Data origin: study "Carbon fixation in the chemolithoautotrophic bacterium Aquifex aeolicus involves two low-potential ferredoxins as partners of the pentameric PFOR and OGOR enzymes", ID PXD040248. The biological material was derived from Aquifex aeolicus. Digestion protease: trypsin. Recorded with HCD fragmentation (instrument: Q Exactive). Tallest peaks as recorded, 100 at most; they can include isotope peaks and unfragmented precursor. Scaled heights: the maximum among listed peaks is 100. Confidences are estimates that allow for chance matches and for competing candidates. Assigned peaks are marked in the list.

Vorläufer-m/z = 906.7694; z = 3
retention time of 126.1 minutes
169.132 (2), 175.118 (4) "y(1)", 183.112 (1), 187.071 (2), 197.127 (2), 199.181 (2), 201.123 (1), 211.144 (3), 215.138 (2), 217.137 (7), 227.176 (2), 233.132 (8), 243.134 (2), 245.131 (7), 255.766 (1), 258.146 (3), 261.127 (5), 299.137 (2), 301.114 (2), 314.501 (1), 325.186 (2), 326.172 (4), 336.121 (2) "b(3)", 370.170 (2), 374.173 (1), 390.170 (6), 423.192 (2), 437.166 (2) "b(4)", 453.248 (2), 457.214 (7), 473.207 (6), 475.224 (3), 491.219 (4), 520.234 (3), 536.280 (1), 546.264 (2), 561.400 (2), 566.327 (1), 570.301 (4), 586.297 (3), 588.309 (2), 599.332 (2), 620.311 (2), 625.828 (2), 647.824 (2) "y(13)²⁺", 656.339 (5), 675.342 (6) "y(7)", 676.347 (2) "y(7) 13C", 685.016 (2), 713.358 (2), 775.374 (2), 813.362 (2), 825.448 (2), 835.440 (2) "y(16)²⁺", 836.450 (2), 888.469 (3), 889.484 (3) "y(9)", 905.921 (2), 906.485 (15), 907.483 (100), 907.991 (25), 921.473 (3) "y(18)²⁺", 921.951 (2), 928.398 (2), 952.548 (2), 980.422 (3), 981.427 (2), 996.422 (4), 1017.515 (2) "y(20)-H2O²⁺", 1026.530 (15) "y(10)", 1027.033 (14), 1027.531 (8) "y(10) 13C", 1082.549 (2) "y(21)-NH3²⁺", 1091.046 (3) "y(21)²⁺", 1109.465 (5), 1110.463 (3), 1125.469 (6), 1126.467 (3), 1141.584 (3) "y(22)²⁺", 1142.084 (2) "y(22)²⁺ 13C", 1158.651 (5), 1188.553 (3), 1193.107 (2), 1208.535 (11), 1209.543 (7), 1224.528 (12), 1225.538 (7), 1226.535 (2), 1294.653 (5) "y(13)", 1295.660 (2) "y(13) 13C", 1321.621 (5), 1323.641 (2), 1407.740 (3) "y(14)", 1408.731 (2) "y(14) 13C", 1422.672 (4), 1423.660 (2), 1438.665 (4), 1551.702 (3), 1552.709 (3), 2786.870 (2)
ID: GDYTTEPLGDYVLGPNHTLPTGGSTR (very likely)
Mods: none | Elemental formula: C118H180N32O42 | Monoisotopic mass: 2717.2933 Da | Explained intensity: 16% | Source protein: Histidinol dehydrogenase (hisD, O66976) | Residues: 348-373 | Species: Aquifex aeolicus | Peptide ends: one end was not made by the enzyme